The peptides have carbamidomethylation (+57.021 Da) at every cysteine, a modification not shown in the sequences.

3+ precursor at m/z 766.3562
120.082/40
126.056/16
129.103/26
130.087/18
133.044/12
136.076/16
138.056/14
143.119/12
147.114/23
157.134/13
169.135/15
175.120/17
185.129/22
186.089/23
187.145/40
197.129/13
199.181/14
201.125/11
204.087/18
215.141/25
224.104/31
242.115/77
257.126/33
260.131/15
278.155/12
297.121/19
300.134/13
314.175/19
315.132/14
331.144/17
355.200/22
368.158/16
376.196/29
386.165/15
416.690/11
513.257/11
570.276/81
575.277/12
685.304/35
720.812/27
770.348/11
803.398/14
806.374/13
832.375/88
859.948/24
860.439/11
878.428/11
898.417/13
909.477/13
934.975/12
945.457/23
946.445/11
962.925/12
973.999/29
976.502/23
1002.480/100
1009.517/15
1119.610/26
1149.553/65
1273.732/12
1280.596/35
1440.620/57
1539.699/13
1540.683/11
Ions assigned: 175.120 = y1 | 376.196 = y4 | 513.257 = y5 | 570.276 = y6 | 685.304 = y7 | 832.375 = y8 | 416.690 = y8 2+ | 945.457 = y9 | 1002.480 = y10 | 1149.553 = y11 | 575.277 = y11 2+ | 1280.596 = y12 | 1440.620 = y13 | 720.812 = y13 2+ | 1539.699 = y14 | 770.348 = y14 2+ | 898.417 = y17 2+ | 962.925 = y18 2+ | 242.115 = b3-H2O | 355.200 = b4-H2O | 186.089 = int. GQ | 187.145 = int. TI-CO | 197.129 = int. TI-H2O | 215.141 = int. TI | 257.126 = int. GQA | 297.121 = int. EGQ-H2O | 315.132 = int. EGQ | 331.144 = int. AVC | 120.082 = imm(F) | 133.044 = imm(C(cam))
Hits:
1. ASTIEGQAVCMFGIFDGHGGSR [0.99]
Mods: only the fixed ones
Formula: C97H149N29O32S2
Mass error: +4.5 ppm
Matched intensity: 63%
Bond coverage: 14 of 21
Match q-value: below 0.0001
Measured neutral mass: 2296.047 Da
Stretches of unproven order: A1-I4, G6-A8, G19-S21

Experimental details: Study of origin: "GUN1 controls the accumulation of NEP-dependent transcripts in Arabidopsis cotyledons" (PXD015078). The origin of the sample is Arabidopsis thaliana. Conditions of this sample: strain: Col-0; genotype: wild type; material: seedlings (cotyledons); treatment: lincomycin; time: 6 days after sowing; extract: soluble protein fraction. Proteins were digested with trypsin. Instrument for these spectra: Q Exactive.